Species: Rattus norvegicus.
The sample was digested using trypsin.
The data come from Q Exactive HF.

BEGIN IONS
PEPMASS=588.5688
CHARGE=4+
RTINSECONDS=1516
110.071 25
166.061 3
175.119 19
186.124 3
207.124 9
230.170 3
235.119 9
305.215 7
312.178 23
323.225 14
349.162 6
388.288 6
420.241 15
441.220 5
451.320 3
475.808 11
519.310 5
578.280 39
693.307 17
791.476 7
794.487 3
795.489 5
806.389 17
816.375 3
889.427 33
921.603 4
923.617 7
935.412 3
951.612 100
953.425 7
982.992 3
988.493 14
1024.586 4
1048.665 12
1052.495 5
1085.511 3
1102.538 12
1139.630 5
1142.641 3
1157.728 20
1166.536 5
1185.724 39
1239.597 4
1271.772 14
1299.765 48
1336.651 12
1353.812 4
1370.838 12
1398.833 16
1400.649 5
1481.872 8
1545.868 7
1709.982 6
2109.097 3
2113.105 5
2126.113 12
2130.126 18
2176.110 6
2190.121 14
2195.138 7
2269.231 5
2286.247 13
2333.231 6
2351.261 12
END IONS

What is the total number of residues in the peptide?
14 amino acid residues.

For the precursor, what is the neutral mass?
Result 2350.246 Da; calc: (m/z − 1.00728) × 4.

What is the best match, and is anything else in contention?
[TMTpro]-DVK[TMTpro]PHNVM[Oxidation]IDHEHR 99%

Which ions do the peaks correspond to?
  175.119 y1
  312.178 y2
  441.220 y3
  578.280 y4
  693.307 y5
  806.389 y6
  953.425 y7
  1052.495 y8
  1166.536 y9
  1400.649 y11
  420.241 b1
  519.310 b2
  951.612 b3
  1048.665 b4
  1185.724 b5
  1299.765 b6
  1398.833 b7
  1545.868 b8
  889.427 y7-CH4SO
  935.412 y7-H2O
  988.493 y8-CH4SO
  1102.538 y9-CH4SO
  1239.597 y10-CH4SO
  1336.651 y11-CH4SO
  1481.872 b8-CH4SO
  1709.982 b10-CH4SO
  923.617 a3
  1157.728 a5
  1271.772 a6
  1370.838 a7
  2351.261 precursor
  207.124 int(PH-CO)
  235.119 int(PH)
  349.162 int(PHN)
  110.071 immonium H
  305.215 tag ion

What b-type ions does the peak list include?
b1, b2, b3, b4, b5, b6, b7 and b8.

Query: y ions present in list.
y1, y2, y3, y4, y5, y6, y7, y8, y9 and y11.

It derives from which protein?
Casein kinase II subunit alpha (Csnk2a1, P19139), residues 156 to 169; it is shared, with other genes numbering 1.